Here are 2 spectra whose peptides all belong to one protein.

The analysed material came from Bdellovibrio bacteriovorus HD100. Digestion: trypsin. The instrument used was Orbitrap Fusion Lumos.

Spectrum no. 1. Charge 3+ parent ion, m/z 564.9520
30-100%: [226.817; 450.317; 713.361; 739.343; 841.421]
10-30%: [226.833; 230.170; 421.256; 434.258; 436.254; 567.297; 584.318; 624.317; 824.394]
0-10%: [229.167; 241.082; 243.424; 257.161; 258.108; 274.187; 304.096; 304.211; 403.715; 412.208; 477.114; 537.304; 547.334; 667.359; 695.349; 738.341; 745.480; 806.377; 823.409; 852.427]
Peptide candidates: {"[TMTpro]-MMGDIQEYFVR": "high, 99%"}
Peak assignments:
mz,ion
739.34,b4
713.36,y5
841.42,y6
584.32,y4
436.25,b1
824.39,y6-17
567.30,b2
624.32,b3
421.26,y3
852.43,b5
412.21,y6-18(2+)
274.19,y2
823.41,y6-18
258.11,int QE
695.35,y5-18
257.16,y2-17
304.10,int MGD

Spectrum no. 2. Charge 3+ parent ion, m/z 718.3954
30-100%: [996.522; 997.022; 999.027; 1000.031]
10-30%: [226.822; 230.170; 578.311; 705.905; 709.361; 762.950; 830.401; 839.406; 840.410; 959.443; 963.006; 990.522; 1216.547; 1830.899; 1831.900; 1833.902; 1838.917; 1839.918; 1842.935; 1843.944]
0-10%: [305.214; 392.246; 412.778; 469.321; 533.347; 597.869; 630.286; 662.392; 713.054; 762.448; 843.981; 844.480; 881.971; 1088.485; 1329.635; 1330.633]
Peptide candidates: {"[TMTpro]-SK[TMTpro]IQEESLYYER": "high, 99%"}
Peak assignments:
mz,ion
705.91,b7(2+)
830.40,y6
762.95,b8(2+) isotope
1216.55,y9
959.44,y7
762.45,b8(2+)
662.39,b6(2+)
597.87,b5(2+)
844.48,b9(2+) isotope
1330.63,y10 isotope
469.32,b3(2+)
630.29,y4
1088.49,y8
412.78,b2(2+)
1329.64,y10
392.25,b1
305.21,intact tag
533.35,b4(2+)
843.98,b9(2+)

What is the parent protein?
Fused isobutyryl-CoA mutase (icmF, Q6MLZ8).

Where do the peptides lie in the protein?
MMGDIQEYFVR (738-748), SKIQEESLYYER (962-973).

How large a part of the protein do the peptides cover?
The coverage comes to 23 of 1079 residues, or 2%.